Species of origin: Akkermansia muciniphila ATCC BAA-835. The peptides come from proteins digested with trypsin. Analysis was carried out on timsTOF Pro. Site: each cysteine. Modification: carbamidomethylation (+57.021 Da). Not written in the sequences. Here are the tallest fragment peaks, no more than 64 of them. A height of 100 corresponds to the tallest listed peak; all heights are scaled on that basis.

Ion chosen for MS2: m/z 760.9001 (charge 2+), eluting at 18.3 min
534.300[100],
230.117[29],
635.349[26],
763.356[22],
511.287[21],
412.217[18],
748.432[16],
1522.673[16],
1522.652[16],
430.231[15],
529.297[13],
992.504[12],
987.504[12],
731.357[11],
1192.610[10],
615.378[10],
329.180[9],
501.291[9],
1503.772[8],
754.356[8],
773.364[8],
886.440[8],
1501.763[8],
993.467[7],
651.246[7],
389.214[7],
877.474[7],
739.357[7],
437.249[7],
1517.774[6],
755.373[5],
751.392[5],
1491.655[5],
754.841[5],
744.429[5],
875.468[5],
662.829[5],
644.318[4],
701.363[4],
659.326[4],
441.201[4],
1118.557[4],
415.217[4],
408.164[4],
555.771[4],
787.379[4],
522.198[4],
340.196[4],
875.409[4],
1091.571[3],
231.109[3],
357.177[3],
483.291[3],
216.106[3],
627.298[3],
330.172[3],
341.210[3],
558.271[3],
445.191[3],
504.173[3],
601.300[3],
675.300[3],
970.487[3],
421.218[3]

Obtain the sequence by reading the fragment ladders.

The precursor sits at m/z 760.9001 with charge 2+, so the neutral mass is 1519.786 Da.

y ladder from the C-terminus, baseline water + proton = 19.018:
y ion 340.196: +321.178 = a gap (residues unknown)
y ion 437.249: +97.053 = P
y ion 534.300: +97.051 = P
y ion 635.349: +101.049 = T
y ion 748.432: +113.083 = L/I
y ion 877.474: +129.042 = E
y ion 992.504: +115.030 = D
y ion 1091.571: +99.067 = V
y ion 1192.610: +101.039 = T
Last y ion to whole peptide (MH+): 328.18 = a gap (residues unknown)

The b series is read from the N-terminus and starts from a proton (1.007):
b2 230.117: +229.110 = a gap consistent with Q + T
b3 329.180: +99.063 = V
b4 430.231: +101.051 = T
b5 529.297: +99.066 = V
b6 644.318: +115.021 = D
b7 773.364: +129.046 = E
b8 886.440: +113.076 = L/I
b9 987.504: +101.064 = T

Sequence with mass gaps: (229.110 Da)VTVDELTPP(321.178 Da). Read L as L or I.

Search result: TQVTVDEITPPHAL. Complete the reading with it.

- TQ: calculated 229.106, observed 229.110
- HAL: calculated 321.180, observed 321.178
Its calculated mass is 1519.788 Da, and the precursor gives 1519.786.

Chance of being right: 99%
What each peak is: {"y5": 534.300, "b2": 230.117, "y6": 635.349, "b5-H2O": 511.287, "b4-H2O": 412.217, "y7": 748.432, "b4": 430.231, "b5": 529.297, "y9": 992.504, "b9": 987.504, "y11": 1192.610, "b3": 329.180, "b7": 773.364, "b8": 886.440, "y8": 877.474, "y4": 437.249, "b6": 644.318, "y13-H2O^2": 701.363, "internal-VTVD": 415.217, "y3": 340.196, "y10": 1091.571, "b6-NH3": 627.298, "internal-TVDE": 445.191}